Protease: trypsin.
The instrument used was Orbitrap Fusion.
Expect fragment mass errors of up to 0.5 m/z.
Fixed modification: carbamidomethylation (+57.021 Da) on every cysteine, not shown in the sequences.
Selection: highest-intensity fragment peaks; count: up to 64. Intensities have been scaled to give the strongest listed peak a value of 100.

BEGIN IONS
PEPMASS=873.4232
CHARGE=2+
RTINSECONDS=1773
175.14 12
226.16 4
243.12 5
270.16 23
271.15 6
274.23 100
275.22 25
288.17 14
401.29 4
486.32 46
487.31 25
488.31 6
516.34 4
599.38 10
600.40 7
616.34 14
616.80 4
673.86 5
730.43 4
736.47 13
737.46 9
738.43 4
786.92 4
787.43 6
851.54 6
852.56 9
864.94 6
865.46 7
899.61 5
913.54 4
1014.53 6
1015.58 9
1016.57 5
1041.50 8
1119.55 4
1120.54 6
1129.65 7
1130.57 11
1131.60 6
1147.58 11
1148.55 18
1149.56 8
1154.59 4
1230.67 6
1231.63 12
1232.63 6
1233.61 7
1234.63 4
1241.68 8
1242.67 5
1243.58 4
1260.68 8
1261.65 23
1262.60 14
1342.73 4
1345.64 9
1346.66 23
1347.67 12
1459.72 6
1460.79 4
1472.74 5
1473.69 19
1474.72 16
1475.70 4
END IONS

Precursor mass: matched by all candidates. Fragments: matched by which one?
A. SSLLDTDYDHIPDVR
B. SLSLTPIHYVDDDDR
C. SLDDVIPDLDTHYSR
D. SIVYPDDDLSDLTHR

The answer is A. How many b and y ions does each candidate match? 16 for A, 6 for B, 1 for C and 1 for D.

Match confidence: secure, 99%
Labelled peaks:
274.23  y2+
486.32  y4+
736.47  y6+
851.54  y7+
1014.53  y8+
1230.67  y10+
1345.64  y11+
288.17  b3+
401.29  b4+
516.34  b5+
1147.58  b10+
1260.68  b11+
1472.74  b13+
270.16  b3-H2O+
1119.55  a10+
175.14  b2+ or y1+
599.38  y5+ or b6-H2O+